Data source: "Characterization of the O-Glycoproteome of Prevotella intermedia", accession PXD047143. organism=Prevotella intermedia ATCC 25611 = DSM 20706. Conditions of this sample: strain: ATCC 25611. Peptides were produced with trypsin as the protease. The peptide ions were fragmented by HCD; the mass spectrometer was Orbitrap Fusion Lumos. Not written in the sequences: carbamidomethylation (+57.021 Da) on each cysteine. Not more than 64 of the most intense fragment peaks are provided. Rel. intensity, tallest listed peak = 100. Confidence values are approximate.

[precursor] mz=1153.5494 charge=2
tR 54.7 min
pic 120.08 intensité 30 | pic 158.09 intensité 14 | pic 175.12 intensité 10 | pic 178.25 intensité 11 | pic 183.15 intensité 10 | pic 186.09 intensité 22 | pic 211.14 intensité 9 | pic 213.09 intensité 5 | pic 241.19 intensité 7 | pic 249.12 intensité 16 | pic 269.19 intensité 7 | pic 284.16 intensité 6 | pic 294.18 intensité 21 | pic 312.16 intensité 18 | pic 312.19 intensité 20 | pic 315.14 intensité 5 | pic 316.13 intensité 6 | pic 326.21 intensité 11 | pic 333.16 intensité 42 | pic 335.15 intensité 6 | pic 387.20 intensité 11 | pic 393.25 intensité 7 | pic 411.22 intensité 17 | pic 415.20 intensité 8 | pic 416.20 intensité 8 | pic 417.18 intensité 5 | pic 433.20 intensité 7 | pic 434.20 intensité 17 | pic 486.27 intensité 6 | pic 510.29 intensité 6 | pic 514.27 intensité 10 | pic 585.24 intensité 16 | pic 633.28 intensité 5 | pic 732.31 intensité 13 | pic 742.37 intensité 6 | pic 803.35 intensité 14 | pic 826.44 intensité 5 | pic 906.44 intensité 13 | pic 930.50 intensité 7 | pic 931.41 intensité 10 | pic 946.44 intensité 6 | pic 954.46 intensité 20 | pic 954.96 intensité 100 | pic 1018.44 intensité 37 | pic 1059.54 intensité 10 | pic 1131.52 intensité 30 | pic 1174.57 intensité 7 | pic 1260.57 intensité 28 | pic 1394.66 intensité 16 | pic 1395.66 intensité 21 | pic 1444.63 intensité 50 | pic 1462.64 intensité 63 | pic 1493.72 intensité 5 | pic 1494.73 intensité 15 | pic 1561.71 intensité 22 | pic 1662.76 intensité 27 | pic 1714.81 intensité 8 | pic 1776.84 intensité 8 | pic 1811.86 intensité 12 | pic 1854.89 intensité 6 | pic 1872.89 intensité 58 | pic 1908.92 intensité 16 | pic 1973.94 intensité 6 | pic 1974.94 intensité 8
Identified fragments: 175.12 (y(1)), 335.15 (y(2)), 585.24 (y(4)), 732.31 (y(5)), 803.35 (y(6)), 931.41 (y(7)), 1018.44 (y(8)), 1131.52 (y(9)), 1260.57 (y(10)), 1462.64 (y(11)), 1561.71 (y(12)), 1662.76 (y(13)), 1872.89 (y(15)), 1973.94 (y(16)), 186.09 (b(2)), 333.16 (b(3)), 434.20 (b(4)), 1444.63 (y(11)-H2O), 1854.89 (y(15)-H2O), 315.14 (b(3)-H2O), 316.13 (b(3)-NH3), 416.20 (b(4)-H2O), 417.18 (b(4)-NH3), 826.44 (b(8)-H2O), 158.09 (a(2)), 183.15 (PL-CO internal), 211.14 (PL internal), 249.12 (FT internal), 294.18 (TPL-H2O internal), 312.19 (TPL internal), 742.37 (PLTVW[Oxidation]E internal), 120.08 (imm(F)), 1974.94 (y(16) isotope)
Top hit: NAFTPLTVW[Oxidation]EISQAFSYCR (strong, 90%)
Modifications: oxidation on W9
Error: +0.2 ppm
Cleavages seen: 15 of 18
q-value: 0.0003
Protein match: 1,4-dihydroxy-2-naphthoyl-CoA synthase (menB, A0A2A6EHD2)
Location: 37-55
Observed mass: 2305.084 Da
Residues the ladder does not order: N1-A2, P5-L6, S16-Y17